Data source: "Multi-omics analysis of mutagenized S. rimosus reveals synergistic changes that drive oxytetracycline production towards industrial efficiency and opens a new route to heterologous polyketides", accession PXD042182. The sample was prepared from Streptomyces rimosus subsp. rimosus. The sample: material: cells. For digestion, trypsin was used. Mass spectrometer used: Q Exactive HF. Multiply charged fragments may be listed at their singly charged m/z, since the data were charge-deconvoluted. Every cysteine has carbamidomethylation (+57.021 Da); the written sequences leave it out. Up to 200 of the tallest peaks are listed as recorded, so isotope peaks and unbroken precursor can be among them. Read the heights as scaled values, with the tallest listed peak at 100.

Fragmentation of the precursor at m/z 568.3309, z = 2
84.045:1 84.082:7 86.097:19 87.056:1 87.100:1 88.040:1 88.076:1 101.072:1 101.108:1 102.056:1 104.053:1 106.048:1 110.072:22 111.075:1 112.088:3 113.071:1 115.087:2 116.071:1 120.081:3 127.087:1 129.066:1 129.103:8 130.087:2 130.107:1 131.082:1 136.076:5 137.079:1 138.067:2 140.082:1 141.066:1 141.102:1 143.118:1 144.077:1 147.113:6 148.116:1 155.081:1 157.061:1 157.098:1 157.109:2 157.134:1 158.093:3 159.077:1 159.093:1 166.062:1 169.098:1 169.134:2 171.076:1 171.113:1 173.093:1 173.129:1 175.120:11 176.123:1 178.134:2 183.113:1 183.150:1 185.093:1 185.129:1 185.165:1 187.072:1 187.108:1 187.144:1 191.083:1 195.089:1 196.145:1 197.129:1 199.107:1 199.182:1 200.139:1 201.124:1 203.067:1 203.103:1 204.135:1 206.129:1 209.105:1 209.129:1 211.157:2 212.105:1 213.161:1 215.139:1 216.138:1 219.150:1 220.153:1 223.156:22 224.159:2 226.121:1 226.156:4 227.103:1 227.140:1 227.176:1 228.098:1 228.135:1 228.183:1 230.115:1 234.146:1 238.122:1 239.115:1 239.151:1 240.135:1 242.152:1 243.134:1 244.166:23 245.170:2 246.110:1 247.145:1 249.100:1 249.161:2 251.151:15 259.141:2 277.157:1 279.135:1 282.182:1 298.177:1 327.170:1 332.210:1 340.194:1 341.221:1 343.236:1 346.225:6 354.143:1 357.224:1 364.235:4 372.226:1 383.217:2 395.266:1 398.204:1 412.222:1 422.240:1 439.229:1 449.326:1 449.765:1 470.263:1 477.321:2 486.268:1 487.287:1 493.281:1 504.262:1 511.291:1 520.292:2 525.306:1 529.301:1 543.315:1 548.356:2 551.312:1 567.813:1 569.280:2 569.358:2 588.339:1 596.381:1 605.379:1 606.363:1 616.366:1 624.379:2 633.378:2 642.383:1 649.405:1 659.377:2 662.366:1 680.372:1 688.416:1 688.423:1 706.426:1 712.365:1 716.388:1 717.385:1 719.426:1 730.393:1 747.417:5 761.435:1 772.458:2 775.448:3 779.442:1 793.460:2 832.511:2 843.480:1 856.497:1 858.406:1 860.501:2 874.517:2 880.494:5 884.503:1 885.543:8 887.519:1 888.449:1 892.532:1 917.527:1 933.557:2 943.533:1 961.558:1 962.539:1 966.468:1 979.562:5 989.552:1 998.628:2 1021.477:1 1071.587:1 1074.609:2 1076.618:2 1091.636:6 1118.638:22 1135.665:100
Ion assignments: 175.12 (y(1)); 779.44 (y(6)); 880.49 (y(7)); 979.56 (y(8)); 357.22 (b(3)); 520.29 (b(4)); 633.38 (b(5)); 747.42 (b(6)); 860.50 (b(7)); 961.56 (b(8)); 157.11 (y(1)-18); 158.09 (y(1)-17); 259.14 (y(2)-17); 372.23 (y(3)-17); 486.27 (y(4)-17); 761.44 (y(6)-18); 962.54 (y(8)-17); 239.15 (b(2)-17); 340.19 (b(3)-17); 730.39 (b(6)-17); 843.48 (b(7)-17); 422.24 (b(7)-17(2+)); 943.53 (b(8)-18); 228.18 (a(2)); 605.38 (a(5)); 719.43 (a(6)); 832.51 (a(7)); 933.56 (a(8)); 1135.67 (parent); 86.10 (immonium L/I); 87.06 (immonium N); 112.09 (immonium R-17); 136.08 (immonium Y); 87.10 (immonium L/I isotope); 137.08 (immonium Y isotope); 176.12 (y(1) isotope)
Candidate: RVTYLNLTR
Probability correct: 99%
Modified residues: none
Formula: C50H86N16O14
Monoisotopic mass: 1134.6509 Da
Matched intensity: 40%
Bond coverage: 8 of 8
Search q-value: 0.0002
Protein's organism: Streptomyces rimosus
Measured neutral mass: 1134.647 Da